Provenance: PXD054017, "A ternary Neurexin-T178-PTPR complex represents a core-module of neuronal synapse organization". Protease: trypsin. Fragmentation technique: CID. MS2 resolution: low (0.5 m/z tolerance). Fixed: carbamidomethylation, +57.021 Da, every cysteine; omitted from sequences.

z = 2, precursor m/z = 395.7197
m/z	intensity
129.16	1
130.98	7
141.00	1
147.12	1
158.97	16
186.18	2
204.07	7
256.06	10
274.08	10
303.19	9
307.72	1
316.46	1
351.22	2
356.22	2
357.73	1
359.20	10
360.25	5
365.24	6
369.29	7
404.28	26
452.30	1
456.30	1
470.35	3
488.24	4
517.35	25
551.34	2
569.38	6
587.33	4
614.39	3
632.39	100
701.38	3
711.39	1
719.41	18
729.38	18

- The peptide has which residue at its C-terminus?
  K (lysine).

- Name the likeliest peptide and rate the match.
  ASDLTVGK
Certainty: very strong

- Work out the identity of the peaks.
    129.16 y1-18
  130.98 a2
  147.12 y1
  158.97 b2
  186.18 y2-18
  204.07 y2
  256.06 b3-18
  274.08 b3
  303.19 y3
  351.22 y7-18^2
  359.20 a4
  369.29 b4-18
  404.28 y4
  470.35 b5-18
  488.24 b5
  517.35 y5
  569.38 b6-18
  587.33 b6
  614.39 y6-18
  632.39 y6
  701.38 y7-18
  719.41 y7

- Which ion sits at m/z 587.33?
  Identity of m/z 587.33: b6 - the first 6 residues (ASDLTV), charge 1+.

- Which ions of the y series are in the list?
  y1, y2, y3, y4, y5, y6 and y7.

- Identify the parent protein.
  Voltage-dependent R-type calcium channel subunit alpha-1E (Cacna1e, Q61290, Mus musculus), residues 1863 to 1870; the same sequence is also encoded elsewhere (other genes: 2).